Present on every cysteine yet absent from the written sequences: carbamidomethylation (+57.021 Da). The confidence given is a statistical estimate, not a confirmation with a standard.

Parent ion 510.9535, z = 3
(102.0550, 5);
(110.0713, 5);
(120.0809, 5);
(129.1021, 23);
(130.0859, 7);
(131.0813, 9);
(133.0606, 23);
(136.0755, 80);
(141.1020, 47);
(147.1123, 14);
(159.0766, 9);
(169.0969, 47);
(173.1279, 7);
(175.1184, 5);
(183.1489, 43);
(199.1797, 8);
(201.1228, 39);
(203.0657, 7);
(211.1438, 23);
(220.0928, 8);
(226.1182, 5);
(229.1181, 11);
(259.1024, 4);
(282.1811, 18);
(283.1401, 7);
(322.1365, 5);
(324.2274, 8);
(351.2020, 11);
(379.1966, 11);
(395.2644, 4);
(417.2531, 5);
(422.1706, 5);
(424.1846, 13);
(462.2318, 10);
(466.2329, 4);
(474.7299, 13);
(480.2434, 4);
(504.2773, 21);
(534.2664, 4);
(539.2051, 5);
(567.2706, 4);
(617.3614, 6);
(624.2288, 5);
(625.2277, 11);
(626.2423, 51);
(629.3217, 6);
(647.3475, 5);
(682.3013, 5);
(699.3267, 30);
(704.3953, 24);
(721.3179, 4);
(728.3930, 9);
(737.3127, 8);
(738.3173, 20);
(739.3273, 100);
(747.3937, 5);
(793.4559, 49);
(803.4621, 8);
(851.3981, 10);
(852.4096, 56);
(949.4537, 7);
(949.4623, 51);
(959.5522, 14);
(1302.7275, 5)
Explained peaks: y1 147.1123, y5 504.2773, y6 617.3614, y7 704.3953, y8 803.4621, y10 959.5522, y13 1302.7275, b2 229.1181, b6 629.3217, b7 728.3930, y1-H2O 129.1021, y1-NH3 130.0859, a2 201.1228, immonium E 102.0550
Proposed peptides: {"VETNKGVVSLSGNVK": 0.99}
Monoisotopic mass: 1529.8413 Da | Precursor mass error: -1.7 ppm | Explained intensity: 18% | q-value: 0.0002 | Residues the ladder does not order: V1-E2, T3-K5, S11-V14

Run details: The sample was digested using trypsin. Fragment m/z values are singly charged equivalents where a charge could be assigned, and as recorded otherwise.